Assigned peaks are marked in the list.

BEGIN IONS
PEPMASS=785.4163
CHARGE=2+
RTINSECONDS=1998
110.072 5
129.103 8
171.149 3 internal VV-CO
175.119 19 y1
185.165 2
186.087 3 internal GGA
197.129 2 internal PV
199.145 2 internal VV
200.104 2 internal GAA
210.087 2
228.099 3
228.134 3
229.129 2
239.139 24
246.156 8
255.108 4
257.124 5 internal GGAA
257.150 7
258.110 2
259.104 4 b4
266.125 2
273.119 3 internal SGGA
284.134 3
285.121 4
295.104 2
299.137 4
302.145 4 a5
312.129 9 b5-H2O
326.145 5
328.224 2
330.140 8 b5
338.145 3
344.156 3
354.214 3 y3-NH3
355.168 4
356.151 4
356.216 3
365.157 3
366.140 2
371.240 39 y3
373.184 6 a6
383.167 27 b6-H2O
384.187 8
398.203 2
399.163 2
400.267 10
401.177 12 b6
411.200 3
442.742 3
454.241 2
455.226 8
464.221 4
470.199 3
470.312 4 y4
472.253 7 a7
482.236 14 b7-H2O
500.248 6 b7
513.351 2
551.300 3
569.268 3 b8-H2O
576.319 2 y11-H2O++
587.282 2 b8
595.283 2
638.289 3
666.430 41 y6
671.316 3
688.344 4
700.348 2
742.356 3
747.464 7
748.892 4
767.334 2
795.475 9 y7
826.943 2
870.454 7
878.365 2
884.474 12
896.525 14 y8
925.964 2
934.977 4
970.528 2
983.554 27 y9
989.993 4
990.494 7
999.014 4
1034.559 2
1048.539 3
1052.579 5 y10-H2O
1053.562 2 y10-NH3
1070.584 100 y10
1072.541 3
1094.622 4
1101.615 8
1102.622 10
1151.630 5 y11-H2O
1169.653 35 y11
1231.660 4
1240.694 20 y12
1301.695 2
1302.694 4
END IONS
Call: GSGGAAVSSTEPVVPVR - 99%
PTMs: none
Formula: C66H112N20O24
Matched intensity: 62%
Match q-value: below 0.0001
Taxon: Frankia alni
Neutral mass: 1568.818 Da

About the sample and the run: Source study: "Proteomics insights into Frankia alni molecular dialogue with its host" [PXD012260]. Source organism: Frankia alni ACN14a. Conditions of this sample: strain: ACN14a. Cleaved with trypsin. Instrument for these spectra: Q Exactive.